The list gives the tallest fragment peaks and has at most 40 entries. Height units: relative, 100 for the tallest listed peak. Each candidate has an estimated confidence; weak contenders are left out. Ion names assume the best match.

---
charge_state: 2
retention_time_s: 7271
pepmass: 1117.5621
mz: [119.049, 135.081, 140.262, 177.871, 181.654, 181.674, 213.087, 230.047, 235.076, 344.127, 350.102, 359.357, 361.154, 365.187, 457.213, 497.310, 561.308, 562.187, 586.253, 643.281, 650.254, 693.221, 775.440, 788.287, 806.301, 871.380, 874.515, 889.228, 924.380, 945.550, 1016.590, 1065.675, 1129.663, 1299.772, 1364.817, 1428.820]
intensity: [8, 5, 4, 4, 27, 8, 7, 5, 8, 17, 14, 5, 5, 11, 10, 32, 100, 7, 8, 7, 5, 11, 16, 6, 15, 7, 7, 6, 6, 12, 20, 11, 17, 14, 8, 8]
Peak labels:
  365.19 y3
  561.31 y5
  775.44 y7
  874.52 y8
  945.55 y9
  1016.59 y10
  1129.66 y11
  1299.77 y13
  1428.82 y14
  235.08 b2
  350.10 b3
  562.19 b5
  693.22 b6
  806.30 b7
  497.31 y5-CH4SO
  1065.68 y11-CH4SO
  1364.82 y14-CH4SO
  788.29 b7-H2O
  213.09 int. DP
  344.13 int. PDM
  457.21 int. PDMI
  586.25 int. PDMIE
  643.28 int. PDMIEG
Sequences that fit:
* M[Oxidation]SDPDMIEGIIAAVTIPVM[Oxidation]AK, probability 0.99
Modified residues: oxidation on M1 and oxidation on M19 | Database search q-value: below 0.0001 | Taxon: Mycobacterium tuberculosis | Stretches of unproven order: M1-S2, P4-D5, G9-I10, T15-I16, P17-V18, M19-K21

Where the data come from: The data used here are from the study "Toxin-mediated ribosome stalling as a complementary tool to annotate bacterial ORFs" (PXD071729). Material from Mycobacterium tuberculosis H37Rv was analysed. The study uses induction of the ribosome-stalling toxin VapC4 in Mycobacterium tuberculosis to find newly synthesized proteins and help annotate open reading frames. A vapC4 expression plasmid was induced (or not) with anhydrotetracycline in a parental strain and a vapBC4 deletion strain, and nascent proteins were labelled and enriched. Proteins were cut into peptides with trypsin. MS/MS acquired on Orbitrap Eclipse.